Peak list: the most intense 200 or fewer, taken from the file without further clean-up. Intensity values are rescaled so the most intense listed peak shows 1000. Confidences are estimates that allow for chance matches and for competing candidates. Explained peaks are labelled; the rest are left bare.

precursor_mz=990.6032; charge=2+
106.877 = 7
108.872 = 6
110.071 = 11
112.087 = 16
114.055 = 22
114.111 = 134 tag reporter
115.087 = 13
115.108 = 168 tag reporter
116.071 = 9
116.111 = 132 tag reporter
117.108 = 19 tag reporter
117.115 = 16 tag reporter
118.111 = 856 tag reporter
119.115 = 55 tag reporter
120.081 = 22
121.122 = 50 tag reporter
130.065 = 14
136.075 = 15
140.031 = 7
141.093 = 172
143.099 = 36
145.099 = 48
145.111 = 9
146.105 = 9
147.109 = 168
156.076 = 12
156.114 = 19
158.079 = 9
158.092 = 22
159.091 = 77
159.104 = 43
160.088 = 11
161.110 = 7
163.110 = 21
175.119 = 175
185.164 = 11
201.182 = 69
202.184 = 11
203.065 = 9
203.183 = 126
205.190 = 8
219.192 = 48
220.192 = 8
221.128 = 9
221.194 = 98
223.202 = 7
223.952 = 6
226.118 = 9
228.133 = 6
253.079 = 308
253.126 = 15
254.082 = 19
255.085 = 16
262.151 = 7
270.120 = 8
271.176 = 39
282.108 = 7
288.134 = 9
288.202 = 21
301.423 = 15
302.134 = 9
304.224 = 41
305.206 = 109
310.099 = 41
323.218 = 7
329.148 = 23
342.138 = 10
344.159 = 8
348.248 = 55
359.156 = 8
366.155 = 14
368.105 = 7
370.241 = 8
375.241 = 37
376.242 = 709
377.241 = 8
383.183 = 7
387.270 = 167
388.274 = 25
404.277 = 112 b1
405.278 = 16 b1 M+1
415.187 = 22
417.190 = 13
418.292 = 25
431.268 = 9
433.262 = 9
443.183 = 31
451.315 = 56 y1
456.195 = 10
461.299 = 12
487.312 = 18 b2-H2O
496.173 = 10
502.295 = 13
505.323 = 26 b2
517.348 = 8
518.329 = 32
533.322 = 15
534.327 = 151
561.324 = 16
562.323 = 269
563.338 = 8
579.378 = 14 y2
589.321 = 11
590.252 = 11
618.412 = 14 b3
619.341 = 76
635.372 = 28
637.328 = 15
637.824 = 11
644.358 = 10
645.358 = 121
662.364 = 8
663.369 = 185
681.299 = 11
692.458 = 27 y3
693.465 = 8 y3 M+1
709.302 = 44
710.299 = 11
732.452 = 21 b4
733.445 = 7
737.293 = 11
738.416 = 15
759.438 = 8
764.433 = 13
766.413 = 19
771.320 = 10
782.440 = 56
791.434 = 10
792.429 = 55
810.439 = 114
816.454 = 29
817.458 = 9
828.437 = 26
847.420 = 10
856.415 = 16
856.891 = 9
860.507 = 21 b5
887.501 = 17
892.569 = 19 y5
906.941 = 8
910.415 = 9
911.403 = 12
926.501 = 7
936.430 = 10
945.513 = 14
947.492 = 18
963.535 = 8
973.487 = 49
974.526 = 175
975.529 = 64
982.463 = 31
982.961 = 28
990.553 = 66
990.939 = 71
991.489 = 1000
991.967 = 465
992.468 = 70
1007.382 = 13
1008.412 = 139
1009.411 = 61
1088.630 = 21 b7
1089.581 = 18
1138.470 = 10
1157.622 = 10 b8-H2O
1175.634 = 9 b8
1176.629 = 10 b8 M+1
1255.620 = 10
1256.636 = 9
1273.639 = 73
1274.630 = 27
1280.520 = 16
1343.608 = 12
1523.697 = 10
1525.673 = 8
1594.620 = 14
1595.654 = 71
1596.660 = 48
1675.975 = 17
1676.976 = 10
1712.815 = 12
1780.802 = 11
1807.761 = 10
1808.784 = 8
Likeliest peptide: [+304.2054]-VTLNQLDSLIQK[+304.2054] [good, 90%]
PTMs: an iTRAQ 8-plex tag on the N-terminus and an iTRAQ 8-plex tag on K12 | Calculated mass: 1979.1876 Da | Error: +2.1 ppm | Intensity explained: 20% | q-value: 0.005 | Precursor neutral mass: 1979.192 Da | Order taken from the database: L6-D7

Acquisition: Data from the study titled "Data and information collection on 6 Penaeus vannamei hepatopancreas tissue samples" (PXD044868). Derived from Penaeus vannamei. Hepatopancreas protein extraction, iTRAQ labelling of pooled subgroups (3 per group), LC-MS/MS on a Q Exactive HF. Conditions of this sample: material: hepatopancreas; treatment: white spot syndrome virus infection; time: 12 h post infection. Cleaved with trypsin. Instrument: Q Exactive HF.